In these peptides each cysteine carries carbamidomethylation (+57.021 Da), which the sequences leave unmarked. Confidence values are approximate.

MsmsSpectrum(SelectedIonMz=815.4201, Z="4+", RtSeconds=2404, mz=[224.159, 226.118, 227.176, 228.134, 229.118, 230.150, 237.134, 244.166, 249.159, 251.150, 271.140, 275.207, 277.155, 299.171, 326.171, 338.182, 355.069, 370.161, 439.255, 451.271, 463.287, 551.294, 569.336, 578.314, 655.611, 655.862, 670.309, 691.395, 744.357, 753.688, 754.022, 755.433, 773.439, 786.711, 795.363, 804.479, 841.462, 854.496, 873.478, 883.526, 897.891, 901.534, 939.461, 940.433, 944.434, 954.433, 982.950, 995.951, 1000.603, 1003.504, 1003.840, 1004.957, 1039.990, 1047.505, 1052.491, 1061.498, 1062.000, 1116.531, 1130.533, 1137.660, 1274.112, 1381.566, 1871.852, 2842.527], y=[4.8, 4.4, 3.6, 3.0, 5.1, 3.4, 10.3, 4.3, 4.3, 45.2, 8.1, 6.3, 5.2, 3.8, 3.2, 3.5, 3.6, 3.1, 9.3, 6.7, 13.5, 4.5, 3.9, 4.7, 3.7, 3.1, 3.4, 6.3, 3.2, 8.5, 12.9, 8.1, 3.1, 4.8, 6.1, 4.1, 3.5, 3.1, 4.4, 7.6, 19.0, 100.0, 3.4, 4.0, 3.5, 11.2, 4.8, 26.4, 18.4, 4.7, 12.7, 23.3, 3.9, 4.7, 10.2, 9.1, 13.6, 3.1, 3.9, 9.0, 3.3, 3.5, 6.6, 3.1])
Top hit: HISNVEDIYRECDYITIHVPLLDSTKK
Certainty: very strong
Runners-up: none
Elemental formula: C144H228N38O46S | Precursor mass error: +3.7 ppm | Precursor neutral mass: 3257.651 Da | Residues the ladder does not order: H1-I2, N4-V5, E6-D7, I8-Y14, S24-T25
Fragment assignments: 901.534 is y8; 251.150 is b2; 995.951 is b16-18^2+; 1004.957 is b16^2+; 897.891 is b14^2+; 1000.603 is y9; 1062.000 is b17^2+ 13C; 463.287 is y4; 754.022 is b18^3+ 13C; 1003.840 is y25^3+ 13C; 954.433 is b15^2+; 237.134 is internal HV; 1052.491 is b17-18^2+; 439.255 is internal PLLD; 1061.498 is b17^2+; 1137.660 is y10; 753.688 is b18^3+; 883.526 is y8-18; 451.271 is y8^2+; 691.395 is y6; 275.207 is y2; 795.363 is b7; 277.155 is internal IY; 229.118 is internal VE; 786.711 is b19^3+; 578.314 is y5; 1003.504 is y25^3+; 551.294 is b5; 249.159 is internal IY-28; 804.479 is y7; 569.336 is y10^2+; 227.176 is internal LL; 338.182 is b3; 670.309 is b16^3+; 230.150 is internal TK

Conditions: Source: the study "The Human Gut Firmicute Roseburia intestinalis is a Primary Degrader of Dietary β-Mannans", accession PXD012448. Organism: Roseburia intestinalis L1-82. Conditions of this sample: strain: L1-82; genome: PRJNA30005; medium: YCFA with 0.5% glucose; time: mid-exponential phase. Peptides were produced with trypsin as the protease. Mass spectrometer Q Exactive, fragmentation HCD.